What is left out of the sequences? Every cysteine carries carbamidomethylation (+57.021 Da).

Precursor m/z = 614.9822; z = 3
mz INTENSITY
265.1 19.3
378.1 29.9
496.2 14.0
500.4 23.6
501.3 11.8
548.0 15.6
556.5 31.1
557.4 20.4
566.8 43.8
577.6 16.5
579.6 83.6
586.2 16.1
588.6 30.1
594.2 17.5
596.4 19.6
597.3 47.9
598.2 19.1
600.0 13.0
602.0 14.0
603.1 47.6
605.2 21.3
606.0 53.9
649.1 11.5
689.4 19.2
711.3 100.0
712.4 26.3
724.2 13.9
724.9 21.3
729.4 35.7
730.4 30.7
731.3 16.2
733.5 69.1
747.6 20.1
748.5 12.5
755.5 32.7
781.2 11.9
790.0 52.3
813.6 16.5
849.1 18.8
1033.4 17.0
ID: TYIPLTTENVSQFMAK [firm]
Formula: C83H131N19O26S; Precursor mass error: +0.8 ppm; Share of listed intensity explained: 39%; Backbone bonds with an ion: 8 of 15; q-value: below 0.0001; Neutral mass: 1841.925 Da; Order not fixed by the main ion series: T1-Y2, P4-T6, T7-N9, S11-Q12, F13-M14
Matched peaks: 496.2 (y4) | 711.3 (y6) | 577.6 (y10++) | 733.5 (y13++) | 790.0 (y14++) | 265.1 (b2) | 378.1 (b3) | 689.4 (b6) | 1033.4 (b9) | 566.8 (b10++) | 813.6 (b14++) | 849.1 (b15++) | 712.4 (y6 iso1)

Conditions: Taxonomy: Magallana gigas. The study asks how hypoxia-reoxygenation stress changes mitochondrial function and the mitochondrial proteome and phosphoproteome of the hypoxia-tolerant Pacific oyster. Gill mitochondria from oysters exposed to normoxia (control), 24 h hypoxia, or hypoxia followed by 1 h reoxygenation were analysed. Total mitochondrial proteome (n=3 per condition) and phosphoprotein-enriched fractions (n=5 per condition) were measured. Sample details: material: gill mitochondria; extract: phosphoprotein-enriched mitochondrial proteins. The peptides come from proteins digested with trypsin. Fragment m/z values are accurate only to about 0.5.